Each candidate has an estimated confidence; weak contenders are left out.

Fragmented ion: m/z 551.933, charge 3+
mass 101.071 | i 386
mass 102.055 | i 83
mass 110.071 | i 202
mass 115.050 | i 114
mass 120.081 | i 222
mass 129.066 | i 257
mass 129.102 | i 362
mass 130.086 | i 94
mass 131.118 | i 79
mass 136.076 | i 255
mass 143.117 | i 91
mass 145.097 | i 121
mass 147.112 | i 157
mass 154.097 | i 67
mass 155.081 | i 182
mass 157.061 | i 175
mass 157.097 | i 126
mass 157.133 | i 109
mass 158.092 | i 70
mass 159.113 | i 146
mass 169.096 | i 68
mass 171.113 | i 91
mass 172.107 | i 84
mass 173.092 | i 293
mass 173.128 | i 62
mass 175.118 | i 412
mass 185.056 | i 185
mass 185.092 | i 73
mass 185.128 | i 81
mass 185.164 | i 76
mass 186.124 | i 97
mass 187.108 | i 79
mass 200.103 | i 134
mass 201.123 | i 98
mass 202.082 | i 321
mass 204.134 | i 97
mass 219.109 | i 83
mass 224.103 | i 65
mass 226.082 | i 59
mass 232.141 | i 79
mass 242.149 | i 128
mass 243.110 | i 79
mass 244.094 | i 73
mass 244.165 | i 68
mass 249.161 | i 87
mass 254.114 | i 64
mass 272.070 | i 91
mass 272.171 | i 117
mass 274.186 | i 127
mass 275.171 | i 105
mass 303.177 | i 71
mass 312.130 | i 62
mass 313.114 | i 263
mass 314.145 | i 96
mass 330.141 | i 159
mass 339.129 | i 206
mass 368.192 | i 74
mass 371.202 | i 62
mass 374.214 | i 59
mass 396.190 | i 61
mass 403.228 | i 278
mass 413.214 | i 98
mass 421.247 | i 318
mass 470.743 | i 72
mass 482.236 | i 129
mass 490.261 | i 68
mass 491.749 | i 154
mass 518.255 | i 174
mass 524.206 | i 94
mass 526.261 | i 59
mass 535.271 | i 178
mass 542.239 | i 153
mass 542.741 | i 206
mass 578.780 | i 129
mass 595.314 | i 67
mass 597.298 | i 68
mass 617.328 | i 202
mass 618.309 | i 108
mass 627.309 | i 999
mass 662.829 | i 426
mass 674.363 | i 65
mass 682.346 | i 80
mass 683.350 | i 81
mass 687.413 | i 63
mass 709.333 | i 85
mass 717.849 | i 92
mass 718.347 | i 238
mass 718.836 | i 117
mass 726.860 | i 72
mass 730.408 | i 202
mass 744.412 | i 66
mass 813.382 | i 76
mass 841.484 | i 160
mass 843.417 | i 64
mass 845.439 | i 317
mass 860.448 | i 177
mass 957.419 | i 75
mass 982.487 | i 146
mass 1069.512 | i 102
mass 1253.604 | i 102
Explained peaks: immonium Q (101.071), immonium E (102.055), immonium H (110.071), y1-NH3 (158.092), y1 (175.118), b2-NH3 (185.056), b2 (202.082), b3-H2O (312.130), b3-NH3 (313.114), internal NQA (314.145), b3 (330.141), y3 (403.228), y8++ (491.749), y4 (518.255), internal PSSHD (524.206), y9-H2O++ (526.261), y9++ (535.271), y10++ (578.780), y5 (617.328), y11-H2O++ (618.309), y11++ (627.309), y12++ (662.829), y13-H2O++ (717.849), y13-NH3++ (718.347), y13++ (726.860), y6 (730.408), y7 (845.439), y8 (982.487), y9 (1069.512), y11 (1253.604)
Call: SNQAPSSHDIVDVER - 99%
Modified residues: none
Explained intensity: 44%
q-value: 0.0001
Stretches of unproven order: S1-N2, V13-E14

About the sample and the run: Biological source: Marchantia polymorpha. Experimental condition: run type: fraction series; material: thallus with rhizoids; pooled conditions: Tak-1, Tak-2, Mpfer-1, Mpmri-1; extract: strong cation exchange fractionation; fraction: SCX fraction 7. Proteins were digested with trypsin. Acquisition: HCD on Q Exactive Plus.